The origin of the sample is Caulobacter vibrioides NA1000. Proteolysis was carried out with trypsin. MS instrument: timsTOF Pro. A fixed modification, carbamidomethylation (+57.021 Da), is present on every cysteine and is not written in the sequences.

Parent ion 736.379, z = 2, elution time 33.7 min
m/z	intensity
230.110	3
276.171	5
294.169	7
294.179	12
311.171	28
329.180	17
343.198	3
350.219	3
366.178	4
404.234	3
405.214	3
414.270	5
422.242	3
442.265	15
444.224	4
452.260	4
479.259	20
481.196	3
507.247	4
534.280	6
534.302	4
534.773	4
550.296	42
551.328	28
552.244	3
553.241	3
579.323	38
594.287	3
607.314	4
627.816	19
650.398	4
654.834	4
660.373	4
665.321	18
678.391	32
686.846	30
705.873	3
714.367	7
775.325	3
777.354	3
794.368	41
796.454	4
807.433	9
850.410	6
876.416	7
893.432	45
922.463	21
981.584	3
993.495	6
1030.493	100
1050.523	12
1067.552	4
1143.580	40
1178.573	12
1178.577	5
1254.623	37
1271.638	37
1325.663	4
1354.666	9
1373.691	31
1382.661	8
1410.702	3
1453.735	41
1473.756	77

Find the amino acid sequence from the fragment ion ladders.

Given a precursor m/z of 736.379 and a charge of 2+, the neutral mass equals 1470.743 Da.

Stepping through the y ions from the C-terminus, beginning from water plus a proton (19.018):
y2 294.179: +275.161 = perhaps F + K (order unknown)
y3 422.242: +128.063 = Q
y4 479.259: +57.017 = G
y5 550.296: +71.037 = A
y6 665.321: +115.025 = D
y7 794.368: +129.047 = E
y8 893.432: +99.064 = V
y9 1030.493: +137.061 = H
y10 1143.580: +113.087 = L/I
y11 1271.638: +128.058 = Q
How far from the last y ion to MH+? 200.11 = perhaps L/I + S, or T + V (order unknown)

b ions, from the N-terminus, starting at a proton (1.007):
b 329.180: +328.173 = a gap that this step does not resolve
b 442.265: +113.085 = L/I
b 579.323: +137.058 = H
b 678.391: +99.068 = V
b 807.433: +129.042 = E
b 922.463: +115.030 = D
b 993.495: +71.032 = A
b 1050.523: +57.028 = G
b 1178.577: +128.054 = Q
b 1325.663: +147.086 = F
Final b -> MH+ less water: 128.08 = K

These steps get as far as [200.11]QLHVEDAGQFK, leaving the gaps open. Leu and Ile weigh the same, so both are written L.

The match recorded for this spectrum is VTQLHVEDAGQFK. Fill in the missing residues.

VT weighs 200.116, for the gap of 200.11.
Total: 1470.747 Da calculated, 1470.743 Da from the precursor.

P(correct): 99%
Assigned peaks: 1030.49 [y9]; 893.43 [y8]; 550.30 [y5]; 794.37 [y7]; 1143.58 [y10]; 579.32 [b5]; 1271.64 [y11]; 1254.62 [y11-NH3]; 678.39 [b6]; 686.85 [y12++]; 311.17 [b3-H2O]; 551.33 [a5]; 922.46 [b8]; 479.26 [y4]; 627.82 [y11-NH3++]; 665.32 [y6]; 329.18 [b3]; 442.27 [b4]; 294.18 [y2]; 1050.52 [b10]; 807.43 [b7]; 1354.67 [y12-H2O]; 876.42 [y8-NH3]; 993.50 [b9]; 414.27 [a4]; 1178.58 [b11]; 276.17 [y2-H2O]; 366.18 [internal-HVE]; 650.40 [a6]; 1325.66 [b12]; 660.37 [b6-H2O]; 343.20 [internal-TQL]; 405.21 [y3-NH3]; 422.24 [y3]; 350.22 [internal-LHV]